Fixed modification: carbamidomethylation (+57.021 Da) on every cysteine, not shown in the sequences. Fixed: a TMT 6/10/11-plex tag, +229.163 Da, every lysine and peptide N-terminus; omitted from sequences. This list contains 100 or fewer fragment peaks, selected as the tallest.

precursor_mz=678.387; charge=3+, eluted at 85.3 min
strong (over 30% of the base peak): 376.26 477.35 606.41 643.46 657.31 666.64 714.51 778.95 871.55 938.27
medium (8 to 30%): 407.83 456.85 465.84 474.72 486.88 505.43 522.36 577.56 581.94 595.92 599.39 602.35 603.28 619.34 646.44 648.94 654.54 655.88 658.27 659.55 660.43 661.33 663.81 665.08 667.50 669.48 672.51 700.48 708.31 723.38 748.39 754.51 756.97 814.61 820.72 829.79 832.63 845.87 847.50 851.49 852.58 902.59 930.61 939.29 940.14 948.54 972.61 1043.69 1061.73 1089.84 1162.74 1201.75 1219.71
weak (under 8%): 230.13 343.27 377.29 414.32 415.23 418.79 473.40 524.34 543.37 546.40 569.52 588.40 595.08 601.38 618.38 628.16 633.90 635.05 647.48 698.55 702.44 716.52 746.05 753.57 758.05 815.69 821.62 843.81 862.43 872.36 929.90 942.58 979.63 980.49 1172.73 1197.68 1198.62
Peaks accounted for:
ion	m/z
y3	606.41
y2	477.35
b12(2+)	714.51
y1	376.26
b13(2+)	778.95
y6	871.55
b14(2+)	829.79
y7(2+)	486.88
b10	1219.71
y5(2+)	407.83
y7	972.61
y14(2+)	845.87
b5	700.48
b7	948.54
b4	599.39
b8-H2O(2+)	522.36
b8	1061.73
b7(2+)	474.72
y5	814.61
b7-H2O(2+)	465.84
b10-H2O	1201.75
b9(2+)	581.94
b9	1162.74
b6	847.50
b10-H2O(2+)	601.38
y8(2+)	543.37
y1 13C	377.29
y3-H2O	588.40
b2	414.32
y5 13C	815.69
b1	343.27
y6 13C	872.36
Sequence: LAANTFTITGHAETK, confident, 99%
Modifications: only the fixed ones | Elemental formula: C85[13C]8H151N21[15N]2O27 | Theoretical neutral mass: 2032.1359 Da | Explained intensity: 40% | Bond coverage: 12 of 14 | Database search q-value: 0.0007 | Protein's organism: Homo sapiens | Neutral mass: 2032.139 Da | Order not shown by the fragments: A3-N4, H11-A12

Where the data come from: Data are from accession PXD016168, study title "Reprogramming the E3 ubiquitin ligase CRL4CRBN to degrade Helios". In terms of species, the sample is from Homo sapiens. Conditions of this sample: run type: fraction series; strain: Jurkat; material: cells; health: T-cell acute lymphoblastic leukemia cell line; time: 4 hours; tmt channels: vehicle (DMSO) x3, ALV1 1 µM, ALV2 1 µM; fraction: 16. Proteolytic enzyme: trypsin. Fragmentation by CID; spectra measured on Orbitrap Fusion Lumos. Fragment masses are of low resolution, good to about 0.5 m/z.